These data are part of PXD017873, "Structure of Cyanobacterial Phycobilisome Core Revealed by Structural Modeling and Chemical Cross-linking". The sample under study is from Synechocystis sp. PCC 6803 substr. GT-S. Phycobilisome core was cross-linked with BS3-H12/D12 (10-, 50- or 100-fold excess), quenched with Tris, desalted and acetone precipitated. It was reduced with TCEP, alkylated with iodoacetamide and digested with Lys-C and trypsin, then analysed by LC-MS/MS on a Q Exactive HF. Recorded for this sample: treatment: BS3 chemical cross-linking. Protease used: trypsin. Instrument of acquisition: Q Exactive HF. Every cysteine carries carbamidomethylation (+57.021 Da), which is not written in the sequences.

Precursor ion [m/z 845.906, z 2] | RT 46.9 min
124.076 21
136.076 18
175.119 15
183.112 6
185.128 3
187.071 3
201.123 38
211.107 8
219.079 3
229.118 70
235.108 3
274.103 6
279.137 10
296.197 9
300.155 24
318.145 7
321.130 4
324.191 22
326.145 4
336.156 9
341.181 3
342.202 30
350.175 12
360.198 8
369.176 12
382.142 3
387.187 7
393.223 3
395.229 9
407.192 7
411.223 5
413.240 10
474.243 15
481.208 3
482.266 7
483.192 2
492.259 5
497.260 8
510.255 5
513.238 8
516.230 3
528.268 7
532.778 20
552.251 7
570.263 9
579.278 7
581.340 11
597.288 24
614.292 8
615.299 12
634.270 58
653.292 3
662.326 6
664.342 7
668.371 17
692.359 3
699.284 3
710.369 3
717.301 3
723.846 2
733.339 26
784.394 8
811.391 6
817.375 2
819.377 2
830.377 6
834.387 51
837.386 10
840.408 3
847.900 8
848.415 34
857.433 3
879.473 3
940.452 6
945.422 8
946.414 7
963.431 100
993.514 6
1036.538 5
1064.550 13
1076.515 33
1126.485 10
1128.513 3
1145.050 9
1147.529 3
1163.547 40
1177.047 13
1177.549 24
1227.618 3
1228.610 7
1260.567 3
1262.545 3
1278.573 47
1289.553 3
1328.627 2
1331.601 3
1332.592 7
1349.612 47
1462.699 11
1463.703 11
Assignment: EVIADSIETVCNGQR, 99%
Modifications: only the fixed ones
Chemical formula: C68H115N21O27S
Monoisotopic mass: 1689.7992 Da
Source protein: Dihydroxy-acid dehydratase (ilvD, P74689)
Protein's organism: Synechocystis sp.
Precursor neutral mass: 1689.797 Da
Order taken from the database: E1-V2, G13-Q14
Marked peaks:
y1: 175.12
y3: 360.20
y4: 474.24
y5: 634.27
y6: 733.34
y7: 834.39
y8: 963.43
y9: 1076.52
y10: 1163.55
y11: 1278.57
y12: 1349.61
y13: 1462.70
b2: 229.12
b3: 342.20
b4: 413.24
b5: 528.27
b6: 615.30
b8: 857.43
y8-H2O: 945.42
y11-H2O: 1260.57
y12-NH3: 1332.59
b2-H2O: 211.11
b3-H2O: 324.19
b4-H2O: 395.23
b5-H2O: 510.26
b6-H2O: 597.29
b7-H2O: 710.37
a2: 201.12
precursor-NH3++: 837.39
internal IA: 185.13
internal AD: 187.07
internal ADS: 274.10
internal IAD: 300.16
internal IADS: 387.19
y13 isotope: 1463.70